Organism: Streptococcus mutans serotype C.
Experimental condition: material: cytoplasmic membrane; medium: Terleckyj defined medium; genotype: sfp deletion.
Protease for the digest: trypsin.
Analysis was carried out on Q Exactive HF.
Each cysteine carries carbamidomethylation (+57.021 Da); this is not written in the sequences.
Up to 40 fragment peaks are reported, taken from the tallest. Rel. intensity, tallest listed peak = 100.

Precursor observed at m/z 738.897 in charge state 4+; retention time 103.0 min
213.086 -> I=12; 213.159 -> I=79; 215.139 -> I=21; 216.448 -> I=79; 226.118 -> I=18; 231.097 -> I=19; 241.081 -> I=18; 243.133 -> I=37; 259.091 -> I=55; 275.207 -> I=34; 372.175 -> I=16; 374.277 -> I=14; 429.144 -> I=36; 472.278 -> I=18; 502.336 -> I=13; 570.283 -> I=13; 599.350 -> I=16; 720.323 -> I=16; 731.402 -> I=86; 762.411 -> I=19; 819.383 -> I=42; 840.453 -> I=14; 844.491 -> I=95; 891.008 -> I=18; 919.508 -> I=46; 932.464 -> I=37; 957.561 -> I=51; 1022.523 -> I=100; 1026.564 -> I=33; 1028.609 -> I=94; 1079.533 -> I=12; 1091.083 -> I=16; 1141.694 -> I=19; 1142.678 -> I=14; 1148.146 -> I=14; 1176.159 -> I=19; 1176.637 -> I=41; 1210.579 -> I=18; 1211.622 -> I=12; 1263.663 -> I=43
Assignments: [(275.207, "y(2) +KK"), (374.277, "y(3) +V"), (502.336, "y(4) +Q"), (731.402, "y(6) +ND"), (844.491, "y(7) +L"), (957.561, "y(8) +L"), (1028.609, "y(9) +A"), (1141.694, "y(10) +L"), (891.008, "y(17)++"), (919.508, "y(18)++ +G"), (1026.564, "y(20)++ +TI"), (1091.083, "y(21)++ +E"), (1176.159, "y(23)++ +GL"), (213.159, "b(2) +VL"), (599.350, "y(5)-H2O"), (213.086, "int ET-H2O"), (215.139, "int TI"), (231.097, "int ET"), (241.081, "int EE-H2O"), (243.133, "int LE"), (259.091, "int EE"), (372.175, "int LEE")]
Peptide call: VLEEMGLETIGTHGTTAALALLNDQVKK
Chance of being right: 99%
Chemical formula: C128H218N34O43S
Calculated mass: 2951.5638 Da
Intensity explained: 60%
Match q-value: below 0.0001
From protein: UPF0210 protein SMU_73 (SMU_73, Q8DWH7)
Organism: Streptococcus mutans
Neutral mass: 2951.559 Da
Residues the ladder does not order: V1-L2, E3-M5, G6-L7, T9-I10, T12-A18, N23-D24